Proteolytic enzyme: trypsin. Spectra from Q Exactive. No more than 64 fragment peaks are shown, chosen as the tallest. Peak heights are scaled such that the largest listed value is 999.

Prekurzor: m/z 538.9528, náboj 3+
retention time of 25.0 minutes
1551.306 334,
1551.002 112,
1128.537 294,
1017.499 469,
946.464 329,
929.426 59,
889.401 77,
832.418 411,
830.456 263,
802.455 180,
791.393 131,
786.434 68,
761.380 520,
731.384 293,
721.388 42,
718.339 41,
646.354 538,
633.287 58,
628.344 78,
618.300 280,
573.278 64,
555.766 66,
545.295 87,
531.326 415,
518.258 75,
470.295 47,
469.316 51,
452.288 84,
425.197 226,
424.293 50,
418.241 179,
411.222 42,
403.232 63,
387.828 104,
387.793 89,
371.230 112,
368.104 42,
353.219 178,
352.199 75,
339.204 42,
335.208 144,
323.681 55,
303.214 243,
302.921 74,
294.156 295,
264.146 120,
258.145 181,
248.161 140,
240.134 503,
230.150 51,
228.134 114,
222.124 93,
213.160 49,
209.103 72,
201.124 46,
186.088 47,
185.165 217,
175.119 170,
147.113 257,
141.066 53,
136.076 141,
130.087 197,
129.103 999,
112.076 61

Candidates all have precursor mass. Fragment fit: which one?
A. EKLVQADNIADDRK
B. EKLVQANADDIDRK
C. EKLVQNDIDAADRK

EKLVQANADDIDRK, listed as B.

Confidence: 99%
Interpreted peaks: y1 +K 147.113; y2 +R 303.214; y3 +D 418.241; y4 +I 531.326; y5 +D 646.354; y5^2 323.681; y6 +D 761.380; y7 +A 832.418; y8 +N 946.464; y9 +A 1017.499; y10^2 +Q 573.278; b2 +EK 258.145; b3 +L 371.230; b4 +V 470.295; y1-H2O 129.103; y1-NH3 130.087; y5-H2O 628.344; y8-NH3 929.426; y10-NH3 1128.537; b2-H2O 240.134; b3-H2O 353.219; b4-H2O 452.288; a2 230.150; internal LV-CO 185.165; internal AN 186.088; internal LV 213.160; internal VQ 228.134; internal KLVQ 469.316